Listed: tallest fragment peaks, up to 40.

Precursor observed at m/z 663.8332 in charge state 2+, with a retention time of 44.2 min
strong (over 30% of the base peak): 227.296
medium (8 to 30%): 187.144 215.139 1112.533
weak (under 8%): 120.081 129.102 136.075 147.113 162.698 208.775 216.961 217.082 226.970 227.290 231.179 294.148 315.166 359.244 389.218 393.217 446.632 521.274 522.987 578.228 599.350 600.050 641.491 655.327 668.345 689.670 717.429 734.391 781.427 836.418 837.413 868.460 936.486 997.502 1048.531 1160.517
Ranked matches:
* ITDESLFQVM(ox)K (prob. 99%)
Modifications: oxidation on M10
Molecular formula: C58H95N13O20S
Calculated monoisotopic mass: 1325.6537 Da
Precursor error: -1.4 ppm
Explained intensity: 37%
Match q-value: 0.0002
Protein match: Toll-like receptor 2 (TLR2, O60603)
Location: 261-271
Observed mass: 1325.652 Da
Assigned peaks: 147.11 is y1+; 294.15 is y2+; 393.22 is y3+; 521.27 is y4+; 668.35 is y5+; 781.43 is y6+; 868.46 is y7+; 997.50 is y8+; 1112.53 is y9+; 215.14 is b2+; 129.10 is y1-H2O+; 717.43 is y6-CH4SO+; 1048.53 is y9-CH4SO+; 187.14 is a2+; 655.33 is precursor-NH3++; 389.22 is LFQ internal; 120.08 is Imm-F

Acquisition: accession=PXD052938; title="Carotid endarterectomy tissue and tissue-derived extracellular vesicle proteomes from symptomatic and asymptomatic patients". Biological source: Homo sapiens. Tissue was pulverised and extracted in RIPA buffer. EVs were isolated by collagenase digestion, size exclusion chromatography and density gradient ultracentrifugation. Digestion used the PreOmics iST kit (Lys-C/trypsin). Label-free LC-MS/MS was run on an Orbitrap Exploris 480. The proteins had been digested by trypsin. Tandem mass spectra were obtained on Orbitrap Exploris 480 by means of HCD fragmentation.